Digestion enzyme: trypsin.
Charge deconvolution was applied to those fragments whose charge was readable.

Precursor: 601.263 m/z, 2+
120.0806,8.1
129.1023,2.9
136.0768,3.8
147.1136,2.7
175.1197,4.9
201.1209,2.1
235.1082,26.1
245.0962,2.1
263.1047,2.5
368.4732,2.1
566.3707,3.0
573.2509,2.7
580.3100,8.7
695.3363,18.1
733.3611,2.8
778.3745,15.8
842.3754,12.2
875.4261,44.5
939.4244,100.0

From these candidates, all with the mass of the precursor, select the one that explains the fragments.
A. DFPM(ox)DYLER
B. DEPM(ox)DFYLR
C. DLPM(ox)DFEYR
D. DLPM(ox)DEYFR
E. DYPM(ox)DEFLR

Which one? A, DFPM(ox)DYLER. Series b and y, matched ions: 6 for A, 1 for B, 1 for C, 1 for D and 1 for E.

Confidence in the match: 0.99
Peaks accounted for:
175.1197,y1
580.3100,y4
695.3363,y5
842.3754,y6
939.4244,y7
263.1047,b2
778.3745,y6-CH4SO
875.4261,y7-CH4SO
245.0962,b2-H2O
235.1082,a2
120.0806,immonium F
136.0768,immonium Y